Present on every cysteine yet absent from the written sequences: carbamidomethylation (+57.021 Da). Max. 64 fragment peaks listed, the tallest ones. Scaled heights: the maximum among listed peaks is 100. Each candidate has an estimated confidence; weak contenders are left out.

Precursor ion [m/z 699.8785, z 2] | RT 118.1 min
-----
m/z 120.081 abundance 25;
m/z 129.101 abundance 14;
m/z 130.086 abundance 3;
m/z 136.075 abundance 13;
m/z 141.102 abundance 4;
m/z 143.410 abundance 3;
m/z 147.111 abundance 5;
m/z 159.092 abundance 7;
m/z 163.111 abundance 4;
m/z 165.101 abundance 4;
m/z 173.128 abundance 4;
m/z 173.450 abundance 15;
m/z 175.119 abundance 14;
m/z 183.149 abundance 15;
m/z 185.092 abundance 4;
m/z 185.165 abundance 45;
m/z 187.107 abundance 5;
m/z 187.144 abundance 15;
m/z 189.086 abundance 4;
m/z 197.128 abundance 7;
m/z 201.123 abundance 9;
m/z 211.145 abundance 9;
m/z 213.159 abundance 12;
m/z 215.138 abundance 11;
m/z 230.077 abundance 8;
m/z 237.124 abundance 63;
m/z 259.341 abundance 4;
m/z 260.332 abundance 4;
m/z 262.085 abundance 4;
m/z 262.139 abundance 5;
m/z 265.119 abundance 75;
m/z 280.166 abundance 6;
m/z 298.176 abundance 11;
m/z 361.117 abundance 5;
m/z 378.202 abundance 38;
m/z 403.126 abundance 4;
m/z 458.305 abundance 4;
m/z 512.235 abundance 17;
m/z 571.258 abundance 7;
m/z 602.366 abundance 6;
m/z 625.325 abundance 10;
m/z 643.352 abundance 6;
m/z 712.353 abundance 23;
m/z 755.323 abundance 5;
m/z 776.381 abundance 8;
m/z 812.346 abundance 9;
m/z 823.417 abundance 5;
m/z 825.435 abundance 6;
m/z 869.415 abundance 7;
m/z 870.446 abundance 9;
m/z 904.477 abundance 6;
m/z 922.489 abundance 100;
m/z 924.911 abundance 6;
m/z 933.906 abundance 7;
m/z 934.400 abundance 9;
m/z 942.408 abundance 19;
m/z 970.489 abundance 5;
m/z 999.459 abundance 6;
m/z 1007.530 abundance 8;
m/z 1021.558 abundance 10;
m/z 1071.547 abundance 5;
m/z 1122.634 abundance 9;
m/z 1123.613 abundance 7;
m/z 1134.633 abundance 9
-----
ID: TYLVPISISYDK, probability 0.99
Modifications: none | Molecular formula: C66H103N13O20 | Explained intensity: 64% | Taxon: Homo sapiens | Neutral mass: 1397.742 Da | Termini: one end was not made by the enzyme | Order not shown by the fragments: T1-Y2, S9-Y10
Peak assignments:
147.11	y1
262.14	y2
512.24	y4
625.33	y5
712.35	y6
825.44	y7
922.49	y8
1021.56	y9
1134.63	y10
265.12	b2
378.20	b3
129.10	y1-H2O
130.09	y1-NH3
904.48	y8-H2O
237.12	a2
173.13	internal-IS-CO
183.15	internal-PI-CO
185.17	internal-LV-CO
197.13	internal-VP
201.12	internal-IS
211.15	internal-PI
213.16	internal-LV
280.17	internal-PIS-H2O
298.18	internal-PIS
136.08	Y immonium

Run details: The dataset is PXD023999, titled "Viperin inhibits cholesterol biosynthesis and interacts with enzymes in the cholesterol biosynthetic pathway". The sample was sourced from Homo sapiens. Peptides were produced with trypsin as the protease. Fragmentation by HCD; spectra measured on Orbitrap Fusion.